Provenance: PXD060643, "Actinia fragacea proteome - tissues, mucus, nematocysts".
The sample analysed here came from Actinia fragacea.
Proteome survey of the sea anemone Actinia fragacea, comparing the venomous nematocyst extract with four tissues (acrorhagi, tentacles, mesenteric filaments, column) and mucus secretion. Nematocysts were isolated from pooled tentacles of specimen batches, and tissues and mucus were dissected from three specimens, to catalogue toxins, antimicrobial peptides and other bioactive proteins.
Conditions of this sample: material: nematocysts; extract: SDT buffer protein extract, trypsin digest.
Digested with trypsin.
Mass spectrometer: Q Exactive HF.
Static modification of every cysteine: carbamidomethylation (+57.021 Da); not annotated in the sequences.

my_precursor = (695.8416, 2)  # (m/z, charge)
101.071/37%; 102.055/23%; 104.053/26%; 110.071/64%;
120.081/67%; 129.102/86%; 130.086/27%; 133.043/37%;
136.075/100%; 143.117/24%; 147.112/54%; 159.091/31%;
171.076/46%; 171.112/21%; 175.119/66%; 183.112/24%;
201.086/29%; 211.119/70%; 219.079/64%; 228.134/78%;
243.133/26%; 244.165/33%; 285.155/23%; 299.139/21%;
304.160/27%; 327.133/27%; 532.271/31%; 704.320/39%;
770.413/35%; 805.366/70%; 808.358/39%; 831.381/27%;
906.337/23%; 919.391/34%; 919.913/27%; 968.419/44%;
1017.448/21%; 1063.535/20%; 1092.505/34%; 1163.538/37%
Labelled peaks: {"a2": 101.071, "imm. H": 110.071, "imm. F": 120.081, "y1-H2O": 129.102, "y1-NH3": 130.086, "y1": 147.112, "b3": 228.134, "internal GVQ": 285.155, "y6": 808.358, "y7-NH3": 919.391, "y9": 1092.505, "y10": 1163.538}
Candidates, best first:
- GAVAGVQFDDFHK, probability 90%
Modifications: none; Intensity explained: 36%; Bonds covered: 4 of 12; Precursor neutral mass: 1389.669 Da; Residues the ladder does not order: G1-V3, G5-Q7, F8-H12